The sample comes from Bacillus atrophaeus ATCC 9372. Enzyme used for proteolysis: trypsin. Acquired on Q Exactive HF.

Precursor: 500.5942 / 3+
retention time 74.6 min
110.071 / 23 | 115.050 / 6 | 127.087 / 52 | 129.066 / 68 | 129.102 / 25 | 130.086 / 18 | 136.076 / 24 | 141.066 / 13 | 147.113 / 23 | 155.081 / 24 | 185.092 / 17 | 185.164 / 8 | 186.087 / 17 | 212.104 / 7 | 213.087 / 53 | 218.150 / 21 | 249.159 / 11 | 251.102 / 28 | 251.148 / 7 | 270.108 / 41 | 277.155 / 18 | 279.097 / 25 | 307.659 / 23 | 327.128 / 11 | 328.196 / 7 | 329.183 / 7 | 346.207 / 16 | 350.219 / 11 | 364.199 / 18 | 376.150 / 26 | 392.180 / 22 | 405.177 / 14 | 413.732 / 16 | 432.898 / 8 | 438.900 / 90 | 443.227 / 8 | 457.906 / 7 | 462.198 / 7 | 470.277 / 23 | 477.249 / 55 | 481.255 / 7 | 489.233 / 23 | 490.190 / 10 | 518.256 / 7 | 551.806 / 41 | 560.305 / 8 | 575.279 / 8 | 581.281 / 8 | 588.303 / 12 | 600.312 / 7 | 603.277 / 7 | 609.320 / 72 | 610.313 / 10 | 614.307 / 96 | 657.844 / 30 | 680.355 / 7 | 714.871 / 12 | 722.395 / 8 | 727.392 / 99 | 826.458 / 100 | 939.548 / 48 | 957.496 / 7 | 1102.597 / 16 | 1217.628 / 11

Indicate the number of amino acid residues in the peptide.
Length: 14 residues.

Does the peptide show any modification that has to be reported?
No, nothing to report.

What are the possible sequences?
AGGPDYLVLHMQAK
Confidence: 99%

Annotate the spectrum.
* 110.071 = immonium H
* 115.050 = int. GG
* 127.087 = int. GP-CO
* 129.066 = b2
* 129.102 = y1-H2O
* 130.086 = y1-NH3
* 136.076 = immonium Y
* 147.113 = y1
* 155.081 = int. GP
* 185.092 = int. PD-CO
* 186.087 = b3
* 212.104 = int. GGP
* 213.087 = int. PD
* 218.150 = y2
* 249.159 = int. YL-CO
* 251.102 = int. DY-CO
* 251.148 = int. LH
* 270.108 = int. GPD
* 277.155 = int. YL
* 279.097 = int. DY
* 307.659 = y5++
* 327.128 = int. GGPD
* 328.196 = y3-H2O
* 329.183 = y3-NH3
* 346.207 = y3
* 350.219 = int. VLH
* 364.199 = y6++
* 376.150 = int. PDY
* 392.180 = int. DYL
* 413.732 = y7++
* 438.900 = y11+++
* 457.906 = y12+++
* 470.277 = y8++
* 477.249 = y4
* 481.255 = int. VLHM
* 489.233 = int. PDYL
* 551.806 = y9++
* 588.303 = int. PDYLV
* 600.312 = y10-H2O++
* 609.320 = y10++
* 614.307 = y5
* 657.844 = y11++
* 714.871 = y13++
* 727.392 = y6
* 826.458 = y7
* 939.548 = y8
* 1102.597 = y9
* 1217.628 = y10